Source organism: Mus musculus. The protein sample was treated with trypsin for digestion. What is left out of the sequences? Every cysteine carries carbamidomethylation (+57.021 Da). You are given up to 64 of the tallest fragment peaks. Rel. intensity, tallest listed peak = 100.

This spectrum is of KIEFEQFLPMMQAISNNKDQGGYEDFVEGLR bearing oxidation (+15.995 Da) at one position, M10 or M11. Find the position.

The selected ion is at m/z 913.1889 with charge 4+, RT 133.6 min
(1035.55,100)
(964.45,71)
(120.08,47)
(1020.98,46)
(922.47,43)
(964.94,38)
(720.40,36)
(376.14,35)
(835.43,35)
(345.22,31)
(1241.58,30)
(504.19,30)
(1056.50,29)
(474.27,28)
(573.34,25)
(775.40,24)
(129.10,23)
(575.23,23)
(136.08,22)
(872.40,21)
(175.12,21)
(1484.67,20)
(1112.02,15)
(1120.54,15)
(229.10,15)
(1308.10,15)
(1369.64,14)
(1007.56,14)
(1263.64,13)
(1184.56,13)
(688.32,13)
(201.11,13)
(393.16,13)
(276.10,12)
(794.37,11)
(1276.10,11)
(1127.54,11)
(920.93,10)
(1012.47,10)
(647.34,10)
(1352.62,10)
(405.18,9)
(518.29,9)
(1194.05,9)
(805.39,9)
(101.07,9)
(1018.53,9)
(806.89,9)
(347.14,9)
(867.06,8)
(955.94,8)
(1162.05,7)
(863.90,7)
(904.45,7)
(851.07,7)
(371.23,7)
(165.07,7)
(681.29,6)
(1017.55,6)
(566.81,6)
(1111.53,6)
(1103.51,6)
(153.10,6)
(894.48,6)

Fits M11, not M10: y21++ at 1194.05 and b10 at 1263.64. It is on M11, making the peptide KIEFEQFLPMM[Oxidation]QAISNNKDQGGYEDFVEGLR.

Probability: 0.98
Identified fragments: b8 (1035.55), immonium F (120.08), y18++ (1020.98), b7 (922.47), y6 (720.40), PMM[Oxidation] internal (376.14), y7 (835.43), y3 (345.22), y11 (1241.58), PMM[Oxidation]Q internal (504.19), y19++ (1056.50), y4 (474.27), y5 (573.34), b6 (775.40), PMM[Oxidation]QA internal (575.23), immonium Y (136.08), y23+++ (872.40), y1 (175.12), y13 (1484.67), y20-NH3++ (1112.02), y20++ (1120.54), PM internal (229.10), y23++ (1308.10), y12 (1369.64), a8 (1007.56), b10 (1263.64), y10 (1184.56), PMM[Oxidation]QAI internal (688.32), PM-CO internal (201.11), M[Oxidation]Q internal (276.10), y23-CH4SO++ (1276.10), y9 (1127.54), y16++ (920.93), y18-NH3++ (1012.47), b5 (647.34), y12-NH3 (1352.62), FEQ internal (405.18), y21++ (1194.05), b13++ (805.39), immonium Q (101.07), b8-NH3 (1018.53), y14++ (806.89), M[Oxidation]QA internal (347.14), y17-NH3++ (955.94), y21-CH4SO++ (1162.05), y15++ (863.90), b7-H2O (904.45), b3 (371.23), b8-H2O (1017.55), b9++ (566.81), y20-H2O++ (1111.53), a7 (894.48)